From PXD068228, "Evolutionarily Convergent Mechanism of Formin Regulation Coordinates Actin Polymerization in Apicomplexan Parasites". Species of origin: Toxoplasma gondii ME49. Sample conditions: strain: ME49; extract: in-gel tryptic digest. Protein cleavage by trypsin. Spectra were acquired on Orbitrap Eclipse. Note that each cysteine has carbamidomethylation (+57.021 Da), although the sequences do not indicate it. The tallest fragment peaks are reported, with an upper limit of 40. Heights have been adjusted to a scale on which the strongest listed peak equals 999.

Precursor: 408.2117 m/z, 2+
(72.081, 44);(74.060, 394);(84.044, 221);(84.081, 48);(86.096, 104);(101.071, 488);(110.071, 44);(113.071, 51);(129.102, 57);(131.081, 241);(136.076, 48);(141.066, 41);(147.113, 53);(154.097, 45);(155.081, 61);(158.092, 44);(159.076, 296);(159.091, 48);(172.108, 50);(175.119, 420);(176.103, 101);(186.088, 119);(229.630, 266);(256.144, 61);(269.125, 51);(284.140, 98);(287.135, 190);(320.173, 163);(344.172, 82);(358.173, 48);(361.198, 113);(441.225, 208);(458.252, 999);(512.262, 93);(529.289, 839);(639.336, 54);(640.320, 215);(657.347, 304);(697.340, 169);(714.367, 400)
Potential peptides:
* TGQAPWR	99%
Formula: C36H54N12O10 | Calculated mass: 814.4086 Da | Mass error: +0.3 ppm | Species: Toxoplasma gondii | Neutral mass: 814.409 Da | Residues whose order the peaks leave open: none
Peaks accounted for:
74.060 a1
84.044 imm Q-NH3
101.071 imm Q
131.081 a2
141.066 b2-H2O
158.092 y1-NH3
159.076 b2
159.091 imm W
175.119 y1
186.088 internal GQ
256.144 internal PW-CO
269.125 b3-H2O
284.140 internal PW
287.135 b3
344.172 y2-NH3
358.173 b4
361.198 y2
441.225 y3-NH3
458.252 y3
512.262 y4-NH3
529.289 y4
640.320 y5-NH3
657.347 y5
697.340 y6-NH3
714.367 y6